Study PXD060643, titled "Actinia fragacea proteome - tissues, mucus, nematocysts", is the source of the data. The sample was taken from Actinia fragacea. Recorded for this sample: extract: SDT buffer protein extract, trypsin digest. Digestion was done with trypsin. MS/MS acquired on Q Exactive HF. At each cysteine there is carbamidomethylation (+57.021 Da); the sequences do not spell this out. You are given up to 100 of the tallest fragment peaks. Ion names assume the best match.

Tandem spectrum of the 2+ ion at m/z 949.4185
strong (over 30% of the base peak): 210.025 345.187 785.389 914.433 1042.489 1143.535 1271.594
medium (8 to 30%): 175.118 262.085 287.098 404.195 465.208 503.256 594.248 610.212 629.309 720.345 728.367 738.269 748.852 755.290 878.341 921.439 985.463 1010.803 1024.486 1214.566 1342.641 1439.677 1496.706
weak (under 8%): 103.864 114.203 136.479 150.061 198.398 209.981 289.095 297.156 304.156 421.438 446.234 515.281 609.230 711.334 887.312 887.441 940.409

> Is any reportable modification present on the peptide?
No modification to report.

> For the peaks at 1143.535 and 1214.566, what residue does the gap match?
Spacing 71.031 -> alanine (A), residue mass 71.037.

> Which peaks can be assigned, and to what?
175.12 is y1+; 287.10 is b3+; 297.16 is PAGA internal; 609.23 is b7-H2O+; 610.21 is b7-NH3+; 711.33 is y16-H2O++; 720.35 is y16++; 738.27 is b9-NH3+; 748.85 is y17++; 755.29 is b9+; 940.41 is p-H2O++; 985.46 is y10+; 1024.49 is y11-H2O+; 1042.49 is y11+; 1143.54 is y12+; 1214.57 is y13+; 1271.59 is y14+; 1342.64 is y15+; 1439.68 is y16+; 1496.71 is y17+

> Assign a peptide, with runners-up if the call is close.
DGNDGPAGATGPEGPQGTSGR (99%)

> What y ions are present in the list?
y1, y10, y11, y12, y13, y14, y15, y16 and y17.

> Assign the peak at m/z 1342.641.
m/z 1342.641 is y15+: the last 15 residues (AGATGPEGPQGTSGR), charge 1+.

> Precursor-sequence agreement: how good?
+1.4 ppm, based on a calculated m/z of 949.4172.

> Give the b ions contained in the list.
b3 and b9.